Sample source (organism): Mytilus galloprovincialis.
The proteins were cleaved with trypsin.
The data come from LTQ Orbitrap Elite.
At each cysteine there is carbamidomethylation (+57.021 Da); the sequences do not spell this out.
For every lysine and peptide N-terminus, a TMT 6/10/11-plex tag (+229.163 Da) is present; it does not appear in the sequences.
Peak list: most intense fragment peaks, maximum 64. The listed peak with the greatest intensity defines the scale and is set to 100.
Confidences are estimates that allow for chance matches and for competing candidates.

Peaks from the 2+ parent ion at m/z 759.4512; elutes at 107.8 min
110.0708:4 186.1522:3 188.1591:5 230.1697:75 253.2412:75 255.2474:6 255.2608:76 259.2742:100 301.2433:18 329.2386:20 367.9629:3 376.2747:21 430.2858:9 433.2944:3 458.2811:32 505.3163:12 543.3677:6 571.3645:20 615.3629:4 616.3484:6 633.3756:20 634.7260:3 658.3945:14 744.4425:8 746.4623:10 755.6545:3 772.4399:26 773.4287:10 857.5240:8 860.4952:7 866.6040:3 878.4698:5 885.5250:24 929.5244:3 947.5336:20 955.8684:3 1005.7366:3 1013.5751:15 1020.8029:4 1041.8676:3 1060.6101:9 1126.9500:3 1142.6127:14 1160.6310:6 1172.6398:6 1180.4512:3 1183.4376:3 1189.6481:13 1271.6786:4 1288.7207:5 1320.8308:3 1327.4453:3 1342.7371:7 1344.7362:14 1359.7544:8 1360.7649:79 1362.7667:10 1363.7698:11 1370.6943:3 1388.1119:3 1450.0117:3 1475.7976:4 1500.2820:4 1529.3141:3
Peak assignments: y1 +K 376.2747, y2 +E 505.3163, y3 +Q 633.3756, y4 +I 746.4623, y5 +N 860.4952, y6 +S 947.5336, y7 +L 1060.6101, y8 +E 1189.6481, b1 +V 329.2386, b2 +E 458.2811, b3 +L 571.3645, b4 +S 658.3945, b5 +N 772.4399, b6 +I 885.5250, b7 +Q 1013.5751, b8 +E 1142.6127, y3-H2O 615.3629, y3-NH3 616.3484, y6-H2O 929.5244, y8-NH3 1172.6398, a1 301.2433, a2 430.2858, a3 543.3677, a5 744.4425, a6 857.5240, whole tag 230.1697
Likeliest peptide: VELSNIQEK
How sure: 99%
Mods: only the fixed ones | Monoisotopic mass: 1516.8867 Da | Share of listed intensity explained: 46% | Backbone bonds with an ion: 8 of 8 | Source protein: Golgin subfamily B member 1 (MGAL_10B045670, A0A8B6HSS0) | Residues: 1966-1974 | Organism: Mytilus galloprovincialis | Order not fixed by the main ion series: none